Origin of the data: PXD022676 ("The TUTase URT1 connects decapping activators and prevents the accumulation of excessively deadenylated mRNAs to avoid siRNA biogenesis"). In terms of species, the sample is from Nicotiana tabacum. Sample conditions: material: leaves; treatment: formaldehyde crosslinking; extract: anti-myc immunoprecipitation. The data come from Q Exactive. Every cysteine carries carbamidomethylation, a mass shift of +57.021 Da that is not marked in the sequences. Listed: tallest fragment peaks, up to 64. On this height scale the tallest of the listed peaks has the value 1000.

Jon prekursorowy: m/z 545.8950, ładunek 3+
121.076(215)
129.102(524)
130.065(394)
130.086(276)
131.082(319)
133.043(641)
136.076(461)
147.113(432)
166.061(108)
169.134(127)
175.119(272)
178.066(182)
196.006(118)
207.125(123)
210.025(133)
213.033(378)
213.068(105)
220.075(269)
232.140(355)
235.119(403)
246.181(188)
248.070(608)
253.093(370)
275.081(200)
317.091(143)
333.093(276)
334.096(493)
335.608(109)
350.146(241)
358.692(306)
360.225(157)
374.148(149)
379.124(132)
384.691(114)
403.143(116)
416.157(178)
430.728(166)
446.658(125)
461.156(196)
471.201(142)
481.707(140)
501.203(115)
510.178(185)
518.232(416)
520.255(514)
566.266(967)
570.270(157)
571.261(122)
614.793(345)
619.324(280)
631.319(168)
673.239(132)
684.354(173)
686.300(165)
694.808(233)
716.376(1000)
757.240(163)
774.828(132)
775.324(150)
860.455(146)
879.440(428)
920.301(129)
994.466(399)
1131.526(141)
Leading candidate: SCCPHDYPVCNVK (99%)
Monoisotopic mass: 1634.6640 Da
Precursor mass error: -0.5 ppm
Cleavages seen: 12 of 12
Measured neutral mass: 1634.663 Da
Residues whose order the peaks leave open: none
Fragment matches: 129.102 = y1-H2O, 130.086 = y1-NH3, 133.043 = immonium C(cam), 136.076 = immonium Y, 147.113 = y1, 207.125 = internal-PH-CO, 220.075 = a2, 235.119 = internal-PH, 246.181 = y2, 248.070 = b2, 253.093 = internal-HD, 275.081 = internal-CN, 350.146 = internal-PHD, 358.692 = y6²⁺, 360.225 = y3, 374.148 = internal-VCN, 379.124 = b6²⁺, 416.157 = internal-HDY, 471.201 = internal-PVCN, 510.178 = internal-CPHD, 520.255 = y4, 566.266 = y9²⁺, 570.270 = internal-PVCNV, 614.793 = y10²⁺, 619.324 = y5, 686.300 = y11-NH3²⁺, 694.808 = y11²⁺, 716.376 = y6, 757.240 = b6, 774.828 = y12²⁺, 775.324 = y12²⁺+i, 879.440 = y7, 920.301 = b7, 994.466 = y8, 1131.526 = y9